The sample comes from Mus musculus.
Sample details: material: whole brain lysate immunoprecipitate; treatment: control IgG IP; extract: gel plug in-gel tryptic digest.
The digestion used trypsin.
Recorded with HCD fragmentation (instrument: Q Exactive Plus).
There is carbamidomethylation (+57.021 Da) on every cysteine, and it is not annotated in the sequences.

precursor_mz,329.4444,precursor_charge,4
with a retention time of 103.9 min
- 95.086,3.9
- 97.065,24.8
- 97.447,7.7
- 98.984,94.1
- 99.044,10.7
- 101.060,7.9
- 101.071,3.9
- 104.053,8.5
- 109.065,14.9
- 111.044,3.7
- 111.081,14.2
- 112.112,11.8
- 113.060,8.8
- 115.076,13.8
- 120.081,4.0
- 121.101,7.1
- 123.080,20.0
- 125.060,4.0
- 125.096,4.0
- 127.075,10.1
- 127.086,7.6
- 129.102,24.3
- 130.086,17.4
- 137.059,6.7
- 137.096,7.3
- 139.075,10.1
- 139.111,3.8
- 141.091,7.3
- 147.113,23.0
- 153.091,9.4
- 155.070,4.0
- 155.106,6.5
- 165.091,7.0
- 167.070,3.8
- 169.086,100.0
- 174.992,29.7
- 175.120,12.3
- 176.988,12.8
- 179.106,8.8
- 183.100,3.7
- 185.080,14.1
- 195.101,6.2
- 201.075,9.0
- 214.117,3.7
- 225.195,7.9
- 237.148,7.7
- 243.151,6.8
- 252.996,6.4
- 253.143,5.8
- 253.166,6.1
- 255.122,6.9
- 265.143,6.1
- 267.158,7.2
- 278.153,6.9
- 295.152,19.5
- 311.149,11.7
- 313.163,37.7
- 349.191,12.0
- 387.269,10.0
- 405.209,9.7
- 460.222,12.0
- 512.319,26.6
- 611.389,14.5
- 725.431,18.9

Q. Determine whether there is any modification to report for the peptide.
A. Modifications to report: none.

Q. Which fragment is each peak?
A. imm Q 101.071; imm M 104.053; b2-NH3^2+ 127.086; y1-H2O 129.102; y1-NH3 130.086; y1 147.113; b2-NH3 253.166; y2 278.153; y3 349.191; y4-NH3 460.222; b4 512.319; b5 611.389; b6 725.431

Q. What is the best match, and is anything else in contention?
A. LRLEVNLQAMK
Confidence in the match: very high, 99%

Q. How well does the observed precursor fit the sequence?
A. Using the theoretical m/z of 329.4445, one obtains an error of -0.3 ppm.

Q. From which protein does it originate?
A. Myosin-9 (Myh9, Q8VDD5), residues 1556 to 1566.